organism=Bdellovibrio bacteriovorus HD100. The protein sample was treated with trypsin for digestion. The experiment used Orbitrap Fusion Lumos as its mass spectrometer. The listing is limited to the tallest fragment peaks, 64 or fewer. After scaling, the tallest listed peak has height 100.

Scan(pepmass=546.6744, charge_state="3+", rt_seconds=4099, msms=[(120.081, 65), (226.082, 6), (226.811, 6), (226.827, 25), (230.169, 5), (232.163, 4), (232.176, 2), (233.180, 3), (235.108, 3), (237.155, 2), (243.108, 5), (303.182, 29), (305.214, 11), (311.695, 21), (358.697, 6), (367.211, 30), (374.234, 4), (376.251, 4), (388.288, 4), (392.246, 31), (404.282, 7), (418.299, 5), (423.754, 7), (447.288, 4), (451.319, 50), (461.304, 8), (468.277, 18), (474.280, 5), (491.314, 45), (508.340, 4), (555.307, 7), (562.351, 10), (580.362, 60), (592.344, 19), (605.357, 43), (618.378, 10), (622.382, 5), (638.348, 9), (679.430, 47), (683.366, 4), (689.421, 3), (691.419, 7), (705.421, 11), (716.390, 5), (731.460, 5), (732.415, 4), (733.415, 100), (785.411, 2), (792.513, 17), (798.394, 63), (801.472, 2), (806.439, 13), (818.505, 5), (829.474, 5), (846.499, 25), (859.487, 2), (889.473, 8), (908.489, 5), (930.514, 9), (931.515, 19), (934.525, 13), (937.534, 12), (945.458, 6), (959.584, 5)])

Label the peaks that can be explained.
243.108 is internal NQ; 305.214 is tag ion; 392.246 is b1; 451.319 is y1; 491.314 is b2; 562.351 is y2-H2O; 580.362 is y2; 605.357 is b3; 679.430 is y3; 705.421 is a4; 716.390 is b4-NH3; 733.415 is b4; 792.513 is y4; 818.505 is a5; 829.474 is b5-NH3; 846.499 is b5; 959.584 is b6

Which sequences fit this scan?
#1 [+304.2071]-SVNQLLVEK[+304.2071] [0.99]